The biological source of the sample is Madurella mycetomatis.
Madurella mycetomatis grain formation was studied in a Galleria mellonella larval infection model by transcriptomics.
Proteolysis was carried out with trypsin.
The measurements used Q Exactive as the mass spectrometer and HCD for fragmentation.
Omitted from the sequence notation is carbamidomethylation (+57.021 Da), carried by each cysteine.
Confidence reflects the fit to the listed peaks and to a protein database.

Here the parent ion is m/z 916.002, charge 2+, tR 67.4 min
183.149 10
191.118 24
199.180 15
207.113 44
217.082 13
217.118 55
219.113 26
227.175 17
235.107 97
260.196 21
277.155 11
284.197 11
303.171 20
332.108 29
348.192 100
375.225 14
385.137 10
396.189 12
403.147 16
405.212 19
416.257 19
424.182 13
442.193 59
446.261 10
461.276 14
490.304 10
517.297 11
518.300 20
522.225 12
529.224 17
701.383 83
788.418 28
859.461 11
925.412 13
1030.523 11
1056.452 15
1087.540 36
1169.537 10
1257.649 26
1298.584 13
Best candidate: AYLLLGLGGNASPSAADIK (high)
Calculated monoisotopic mass: 1829.9887 Da; Matched intensity: 62%; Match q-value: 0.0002; Precursor neutral mass: 1829.989 Da; Specificity: one end was not made by the enzyme; Stretches of unproven order: A1-Y2, G6-L7, G9-N10, P13-S14, I18-K19
Identified fragments: internal LL-CO at 199.180, a2 at 207.113, internal LL at 227.175, b2 at 235.107, y2 at 260.196, internal YL at 277.155, internal LLG at 284.197, b3 at 348.192, y3 at 375.225, internal PSAAD at 442.193, y4 at 446.261, b4 at 461.276, y5 at 517.297, y7 at 701.383, y8 at 788.418, y9 at 859.461, y11 at 1030.523, y12 at 1087.540, y14 at 1257.649